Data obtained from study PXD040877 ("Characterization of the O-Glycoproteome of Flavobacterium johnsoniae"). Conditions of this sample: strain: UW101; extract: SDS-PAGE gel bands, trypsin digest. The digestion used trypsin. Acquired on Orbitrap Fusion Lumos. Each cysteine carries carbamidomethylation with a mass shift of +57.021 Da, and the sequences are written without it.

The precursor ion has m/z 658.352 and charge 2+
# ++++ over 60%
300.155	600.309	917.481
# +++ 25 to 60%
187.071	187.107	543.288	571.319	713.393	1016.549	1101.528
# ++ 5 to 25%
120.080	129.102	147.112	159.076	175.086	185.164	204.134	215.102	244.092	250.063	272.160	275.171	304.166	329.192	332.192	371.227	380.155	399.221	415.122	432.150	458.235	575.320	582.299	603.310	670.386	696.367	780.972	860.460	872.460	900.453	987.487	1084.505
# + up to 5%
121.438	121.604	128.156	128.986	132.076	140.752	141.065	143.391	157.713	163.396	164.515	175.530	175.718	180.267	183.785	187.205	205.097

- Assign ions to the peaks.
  [(120.080, "imm F"), (129.102, "y1-H2O"), (147.112, "y1"), (159.076, "a2"), (187.071, "b2"), (187.107, "y2-NH3"), (204.134, "y2"), (205.097, "internal GF"), (272.160, "a3"), (275.171, "y3"), (300.155, "b3"), (304.166, "internal VGF"), (332.192, "y4"), (371.227, "a4"), (399.221, "b4"), (543.288, "y6"), (575.320, "a6"), (600.309, "y7"), (603.310, "b6"), (696.367, "y8-NH3"), (713.393, "y8"), (860.460, "y9"), (900.453, "y10-NH3"), (917.481, "y10"), (1016.549, "y11")]

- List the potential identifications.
  1. GEIVGFLGPNGAGK, probability 99%

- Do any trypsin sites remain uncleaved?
  It has none.

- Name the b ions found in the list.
  b2, b3, b4 and b6.

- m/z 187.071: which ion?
  m/z 187.071: b2, the first 2 residues (GE), charge 1+.

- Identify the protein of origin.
  GldA (gldA, A5FJR5), residues 28 to 41.